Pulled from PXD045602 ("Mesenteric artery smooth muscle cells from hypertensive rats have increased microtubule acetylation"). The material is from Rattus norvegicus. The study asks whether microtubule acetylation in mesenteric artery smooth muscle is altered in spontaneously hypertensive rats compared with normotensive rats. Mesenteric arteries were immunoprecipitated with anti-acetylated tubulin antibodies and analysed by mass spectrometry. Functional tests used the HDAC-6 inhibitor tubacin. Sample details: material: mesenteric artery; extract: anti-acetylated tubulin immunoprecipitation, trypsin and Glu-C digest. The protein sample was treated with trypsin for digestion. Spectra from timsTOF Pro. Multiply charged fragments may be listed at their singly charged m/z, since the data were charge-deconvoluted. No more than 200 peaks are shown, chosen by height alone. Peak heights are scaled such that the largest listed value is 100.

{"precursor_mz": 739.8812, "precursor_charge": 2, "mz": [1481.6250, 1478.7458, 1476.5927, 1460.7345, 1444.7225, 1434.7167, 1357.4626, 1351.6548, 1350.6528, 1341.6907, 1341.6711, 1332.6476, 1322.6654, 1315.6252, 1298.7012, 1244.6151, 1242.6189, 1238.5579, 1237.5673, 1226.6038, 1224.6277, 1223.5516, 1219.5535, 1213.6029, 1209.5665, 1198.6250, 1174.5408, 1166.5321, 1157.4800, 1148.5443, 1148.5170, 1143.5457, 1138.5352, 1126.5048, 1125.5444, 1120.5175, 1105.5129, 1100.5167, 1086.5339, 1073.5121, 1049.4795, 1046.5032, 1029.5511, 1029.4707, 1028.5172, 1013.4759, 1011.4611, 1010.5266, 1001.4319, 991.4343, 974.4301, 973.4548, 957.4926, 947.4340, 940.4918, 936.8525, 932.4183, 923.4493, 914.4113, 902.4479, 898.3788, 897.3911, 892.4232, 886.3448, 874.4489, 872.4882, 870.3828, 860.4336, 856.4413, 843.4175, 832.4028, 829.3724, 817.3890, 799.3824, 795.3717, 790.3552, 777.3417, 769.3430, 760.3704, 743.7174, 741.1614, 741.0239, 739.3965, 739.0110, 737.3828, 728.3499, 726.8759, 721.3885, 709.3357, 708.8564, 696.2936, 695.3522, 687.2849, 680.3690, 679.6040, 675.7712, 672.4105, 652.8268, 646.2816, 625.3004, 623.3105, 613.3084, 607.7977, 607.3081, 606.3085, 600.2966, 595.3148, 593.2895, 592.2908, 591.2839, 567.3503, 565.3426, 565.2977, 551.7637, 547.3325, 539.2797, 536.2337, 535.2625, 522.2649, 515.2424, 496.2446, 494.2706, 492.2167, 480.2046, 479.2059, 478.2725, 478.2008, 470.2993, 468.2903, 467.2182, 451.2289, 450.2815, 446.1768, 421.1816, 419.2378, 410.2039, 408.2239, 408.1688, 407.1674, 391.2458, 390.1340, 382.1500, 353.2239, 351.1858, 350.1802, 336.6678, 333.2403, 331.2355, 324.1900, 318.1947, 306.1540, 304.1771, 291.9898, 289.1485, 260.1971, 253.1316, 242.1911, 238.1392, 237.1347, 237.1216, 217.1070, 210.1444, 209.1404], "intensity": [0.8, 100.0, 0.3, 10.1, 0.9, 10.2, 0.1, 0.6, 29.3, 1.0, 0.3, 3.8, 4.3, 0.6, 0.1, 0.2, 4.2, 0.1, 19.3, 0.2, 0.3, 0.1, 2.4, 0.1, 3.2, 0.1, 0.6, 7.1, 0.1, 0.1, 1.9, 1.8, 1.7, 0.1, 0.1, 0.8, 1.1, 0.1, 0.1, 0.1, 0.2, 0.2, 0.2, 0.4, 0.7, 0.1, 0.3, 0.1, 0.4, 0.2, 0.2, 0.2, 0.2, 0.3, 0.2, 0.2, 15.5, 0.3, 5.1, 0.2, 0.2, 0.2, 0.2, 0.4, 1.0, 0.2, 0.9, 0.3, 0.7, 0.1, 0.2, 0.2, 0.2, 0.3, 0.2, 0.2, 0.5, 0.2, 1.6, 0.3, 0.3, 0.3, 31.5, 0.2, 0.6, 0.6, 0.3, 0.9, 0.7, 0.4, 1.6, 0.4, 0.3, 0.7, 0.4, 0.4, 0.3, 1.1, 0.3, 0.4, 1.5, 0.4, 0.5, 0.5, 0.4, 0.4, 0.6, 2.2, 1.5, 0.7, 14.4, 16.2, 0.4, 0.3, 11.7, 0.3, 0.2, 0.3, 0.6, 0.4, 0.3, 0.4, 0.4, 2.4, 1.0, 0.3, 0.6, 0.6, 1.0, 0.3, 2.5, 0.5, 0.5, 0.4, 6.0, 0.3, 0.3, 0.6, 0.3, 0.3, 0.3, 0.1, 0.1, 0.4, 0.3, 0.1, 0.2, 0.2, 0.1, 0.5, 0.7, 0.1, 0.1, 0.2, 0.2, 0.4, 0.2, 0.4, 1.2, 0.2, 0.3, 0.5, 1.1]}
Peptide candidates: no reliable match
Measured neutral mass: 1477.748 Da